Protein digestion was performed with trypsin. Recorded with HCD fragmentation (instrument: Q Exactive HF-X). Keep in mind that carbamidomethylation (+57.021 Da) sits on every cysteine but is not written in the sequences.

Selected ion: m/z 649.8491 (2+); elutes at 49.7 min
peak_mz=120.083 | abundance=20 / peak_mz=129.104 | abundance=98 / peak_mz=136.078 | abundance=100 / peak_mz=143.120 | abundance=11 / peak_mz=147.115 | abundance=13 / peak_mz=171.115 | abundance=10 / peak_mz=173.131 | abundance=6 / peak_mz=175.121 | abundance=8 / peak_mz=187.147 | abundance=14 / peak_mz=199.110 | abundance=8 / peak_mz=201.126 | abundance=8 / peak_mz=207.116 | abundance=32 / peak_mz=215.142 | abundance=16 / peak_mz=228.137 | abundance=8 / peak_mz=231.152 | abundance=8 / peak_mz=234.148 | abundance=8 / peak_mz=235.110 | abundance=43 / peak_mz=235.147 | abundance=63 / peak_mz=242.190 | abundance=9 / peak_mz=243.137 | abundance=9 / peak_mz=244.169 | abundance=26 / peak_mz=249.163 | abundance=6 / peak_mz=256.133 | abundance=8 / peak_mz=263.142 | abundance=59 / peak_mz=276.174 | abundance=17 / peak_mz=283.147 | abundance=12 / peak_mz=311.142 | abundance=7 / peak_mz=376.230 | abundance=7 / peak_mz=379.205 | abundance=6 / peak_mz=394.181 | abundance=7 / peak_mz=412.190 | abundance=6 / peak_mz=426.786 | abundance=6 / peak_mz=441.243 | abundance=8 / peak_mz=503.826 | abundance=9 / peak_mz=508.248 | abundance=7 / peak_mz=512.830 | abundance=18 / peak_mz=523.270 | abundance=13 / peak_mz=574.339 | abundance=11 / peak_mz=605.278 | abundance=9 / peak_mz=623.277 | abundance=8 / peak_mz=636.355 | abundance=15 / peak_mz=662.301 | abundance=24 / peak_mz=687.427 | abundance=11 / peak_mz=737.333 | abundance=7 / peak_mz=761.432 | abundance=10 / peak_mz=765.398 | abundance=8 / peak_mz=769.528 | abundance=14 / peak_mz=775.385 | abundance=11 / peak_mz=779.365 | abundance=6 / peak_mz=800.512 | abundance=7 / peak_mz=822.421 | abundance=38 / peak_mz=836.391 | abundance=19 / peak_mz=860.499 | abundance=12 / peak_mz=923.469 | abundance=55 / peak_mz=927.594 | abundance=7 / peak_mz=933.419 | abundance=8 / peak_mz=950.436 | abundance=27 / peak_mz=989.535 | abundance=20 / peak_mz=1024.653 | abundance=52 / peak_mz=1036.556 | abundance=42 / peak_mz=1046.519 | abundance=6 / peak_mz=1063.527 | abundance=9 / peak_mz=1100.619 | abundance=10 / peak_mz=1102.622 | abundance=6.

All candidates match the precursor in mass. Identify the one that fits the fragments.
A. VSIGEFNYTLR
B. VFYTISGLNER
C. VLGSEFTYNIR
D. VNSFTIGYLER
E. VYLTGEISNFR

Answer: E

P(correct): 99%
Assigned peaks:
immonium F	120.083
immonium Y	136.078
y1	175.121
a2	235.147
b2	263.142
b3	376.230
y4	523.270
y5	636.355
y6	765.398
y7	822.421
y8	923.469
y9	1036.556